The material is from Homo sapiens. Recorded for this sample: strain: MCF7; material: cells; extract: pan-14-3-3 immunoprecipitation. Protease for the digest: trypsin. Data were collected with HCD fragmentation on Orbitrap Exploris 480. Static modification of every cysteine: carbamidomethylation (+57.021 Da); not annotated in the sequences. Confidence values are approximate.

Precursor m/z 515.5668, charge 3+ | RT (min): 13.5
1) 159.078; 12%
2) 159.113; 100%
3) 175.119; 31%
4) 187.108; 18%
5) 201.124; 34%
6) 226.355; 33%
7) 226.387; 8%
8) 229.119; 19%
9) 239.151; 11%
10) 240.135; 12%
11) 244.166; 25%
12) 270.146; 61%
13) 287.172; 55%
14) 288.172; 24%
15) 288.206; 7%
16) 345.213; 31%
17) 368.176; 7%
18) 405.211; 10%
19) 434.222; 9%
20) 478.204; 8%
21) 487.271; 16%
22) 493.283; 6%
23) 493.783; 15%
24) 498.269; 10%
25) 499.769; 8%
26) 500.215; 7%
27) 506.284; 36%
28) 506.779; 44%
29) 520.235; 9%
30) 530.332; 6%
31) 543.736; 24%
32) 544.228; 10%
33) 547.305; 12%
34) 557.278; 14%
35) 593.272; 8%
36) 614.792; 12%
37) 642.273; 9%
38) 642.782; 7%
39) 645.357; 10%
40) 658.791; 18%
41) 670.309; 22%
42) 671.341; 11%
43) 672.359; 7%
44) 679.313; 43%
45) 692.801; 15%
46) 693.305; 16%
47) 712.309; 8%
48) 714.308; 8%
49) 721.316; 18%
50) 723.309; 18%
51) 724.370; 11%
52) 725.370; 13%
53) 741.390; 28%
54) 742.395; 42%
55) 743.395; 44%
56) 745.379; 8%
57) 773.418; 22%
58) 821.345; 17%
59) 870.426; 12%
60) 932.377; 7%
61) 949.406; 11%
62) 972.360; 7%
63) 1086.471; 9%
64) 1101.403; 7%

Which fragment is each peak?
345.21 (y3), 821.35 (y7), 949.41 (y8), 1086.47 (y9), 543.74 (y9++), 593.27 (y10++), 658.79 (y11++), 723.31 (y12++), 229.12 (b2), 932.38 (y8-NH3), 714.31 (y12-H2O++), 201.12 (a2)

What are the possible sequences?
VEMVHQSCNDPTK
Match confidence: almost certain

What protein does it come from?
E3 ubiquitin-protein ligase TRIM37 (TRIM37, O94972), residues 345 to 357.

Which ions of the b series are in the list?
b2.

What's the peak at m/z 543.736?
The peak at m/z 543.736 is y9++: the last 9 residues (HQSCNDPTK), charge 2+.

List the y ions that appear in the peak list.
y3, y7, y8, y9, y10, y11 and y12.